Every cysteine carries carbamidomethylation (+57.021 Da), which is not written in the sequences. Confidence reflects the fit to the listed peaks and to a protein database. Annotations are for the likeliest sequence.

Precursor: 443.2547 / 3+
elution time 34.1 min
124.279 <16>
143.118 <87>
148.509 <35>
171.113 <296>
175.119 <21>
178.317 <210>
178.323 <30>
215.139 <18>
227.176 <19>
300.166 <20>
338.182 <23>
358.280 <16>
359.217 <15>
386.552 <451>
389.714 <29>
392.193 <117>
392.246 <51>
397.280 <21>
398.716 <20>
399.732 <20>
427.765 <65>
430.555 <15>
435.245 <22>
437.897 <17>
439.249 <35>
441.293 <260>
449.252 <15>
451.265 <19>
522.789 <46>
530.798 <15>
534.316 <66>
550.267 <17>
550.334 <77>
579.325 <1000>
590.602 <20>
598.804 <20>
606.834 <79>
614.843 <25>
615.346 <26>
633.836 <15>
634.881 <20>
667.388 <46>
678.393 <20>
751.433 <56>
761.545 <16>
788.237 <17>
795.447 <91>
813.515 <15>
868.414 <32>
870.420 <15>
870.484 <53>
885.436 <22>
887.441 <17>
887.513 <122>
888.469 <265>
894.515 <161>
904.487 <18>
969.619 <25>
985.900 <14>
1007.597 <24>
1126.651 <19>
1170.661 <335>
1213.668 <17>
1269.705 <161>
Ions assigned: 175.12 [y1], 338.18 [y2], 451.27 [y3], 550.33 [y4], 678.39 [y5], 904.49 [y7], 530.80 [y8²⁺], 579.33 [y9²⁺], 386.55 [y9³⁺], 614.84 [y10²⁺], 435.25 [z3], 534.32 [z4], 888.47 [z7], 522.79 [z8²⁺], 606.83 [z10²⁺], 171.11 [b2], 389.71 [b7²⁺], 439.25 [b8²⁺], 441.29 [c4], 667.39 [c6], 795.45 [c7], 894.52 [c8], 1007.60 [c9], 1170.66 [c10], 1213.67 [z10+H], 143.12 [a2], 615.35 [y10²⁺ iso1]
Best match: VAPREPQVLYR - confident
Chemical formula: C60H98N18O16 | Theoretical neutral mass: 1326.7408 Da | Precursor mass error: +1.1 ppm | Intensity explained: 72% | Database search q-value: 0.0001 | Precursor neutral mass: 1326.742 Da | Order not fixed by the main ion series: E5-P6

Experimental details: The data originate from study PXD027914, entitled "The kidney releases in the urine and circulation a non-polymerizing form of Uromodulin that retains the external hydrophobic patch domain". Recorded for this sample: organism: Homo sapiens; method: Orbitrap Fusion Lumos, trypsin digest, EThcD. Digestion enzyme: trypsin. Fragmentation by EThcD.